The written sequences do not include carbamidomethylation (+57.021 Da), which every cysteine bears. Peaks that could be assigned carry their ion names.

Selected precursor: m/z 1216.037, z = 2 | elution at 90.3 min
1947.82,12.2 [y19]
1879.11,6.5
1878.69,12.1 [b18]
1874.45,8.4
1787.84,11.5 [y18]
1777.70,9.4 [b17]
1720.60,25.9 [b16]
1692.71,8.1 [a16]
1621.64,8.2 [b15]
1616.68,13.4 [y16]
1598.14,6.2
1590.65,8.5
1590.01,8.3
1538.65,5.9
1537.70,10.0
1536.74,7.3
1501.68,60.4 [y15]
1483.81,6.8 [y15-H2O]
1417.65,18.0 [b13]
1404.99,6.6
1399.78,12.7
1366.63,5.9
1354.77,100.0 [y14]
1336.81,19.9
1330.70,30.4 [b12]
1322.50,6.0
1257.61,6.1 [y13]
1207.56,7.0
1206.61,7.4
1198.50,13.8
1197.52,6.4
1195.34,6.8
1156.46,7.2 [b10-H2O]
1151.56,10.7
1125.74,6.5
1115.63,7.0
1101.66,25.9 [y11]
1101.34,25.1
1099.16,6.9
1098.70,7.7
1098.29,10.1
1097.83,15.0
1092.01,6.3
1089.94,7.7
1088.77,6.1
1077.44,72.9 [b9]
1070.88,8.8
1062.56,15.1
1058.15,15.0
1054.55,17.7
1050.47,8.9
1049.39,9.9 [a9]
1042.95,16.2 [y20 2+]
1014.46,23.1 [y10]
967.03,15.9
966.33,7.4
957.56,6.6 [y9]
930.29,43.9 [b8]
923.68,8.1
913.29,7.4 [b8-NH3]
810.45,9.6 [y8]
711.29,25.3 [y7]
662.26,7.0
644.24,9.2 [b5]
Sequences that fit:
#1 FAQHCGNDFPGVSGFVGTGFSDK (confidence 99%)
Mods: only the fixed ones; Chemical formula: C108H151N29O34S; Monoisotopic mass: 2430.0699 Da; Bonds covered: 14 of 22; Protein match: Carboxylic ester hydrolase (AB1Y20_017621, A0AB34JN88); Protein positions: 430-452; Protein's organism: Prymnesium parvum; Measured neutral mass: 2430.059 Da; Residues the ladder does not order: F1-Q3, G6-N7, G11-V12, G19-K23

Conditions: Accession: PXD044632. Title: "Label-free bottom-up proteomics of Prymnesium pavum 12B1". The biological material was derived from Prymnesium parvum. Conditions of this sample: strain: 12B1; material: lyophilized cell pellet; extract: tryptic peptides (urea/SDS lysate). Digestion enzyme: trypsin. Run on Orbitrap Fusion, fragmented with CID. Fragment m/z values are accurate only to about 0.5.